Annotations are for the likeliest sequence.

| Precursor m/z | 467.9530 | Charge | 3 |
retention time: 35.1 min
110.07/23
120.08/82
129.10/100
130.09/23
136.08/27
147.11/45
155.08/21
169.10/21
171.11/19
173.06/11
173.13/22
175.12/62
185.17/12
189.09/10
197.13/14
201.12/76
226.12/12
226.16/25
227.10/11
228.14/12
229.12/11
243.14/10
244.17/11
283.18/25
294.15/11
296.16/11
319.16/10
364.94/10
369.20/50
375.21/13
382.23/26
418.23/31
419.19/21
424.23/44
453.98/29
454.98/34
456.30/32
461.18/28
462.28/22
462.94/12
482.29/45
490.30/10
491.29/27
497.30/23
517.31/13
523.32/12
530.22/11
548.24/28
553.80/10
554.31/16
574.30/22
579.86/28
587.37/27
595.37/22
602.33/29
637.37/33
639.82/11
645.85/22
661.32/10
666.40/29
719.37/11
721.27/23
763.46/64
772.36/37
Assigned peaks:
175.12,y1 +R
369.20,y3 +GH
482.29,y4 +I
595.37,y5 +L
666.40,y6 +A
763.46,y7 +P
382.23,y7++
523.32,y10++ +GPK
579.86,y11++ +L
637.37,y12++ +D
226.12,b2-H2O
227.10,b2-NH3
462.28,precursor-NH3+++
283.18,internal GPK
110.07,immonium H
Match: KDLGPKPALIGHR (0.99)
Precursor mass error: +8.5 ppm
Matched intensity: 28%
Bonds covered: 9 of 12
Source protein: Glycerophosphodiester phosphodiesterase domain-containing protein 5 (GDPD5, Q8WTR4)
Protein positions: 222-234
Species: Homo sapiens
Observed mass: 1400.837 Da
Order not shown by the fragments: G4-K6, G11-H12

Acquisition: Sampled organism(s): Homo sapiens. The digesting enzyme was trypsin. Method used for fragmentation: HCD.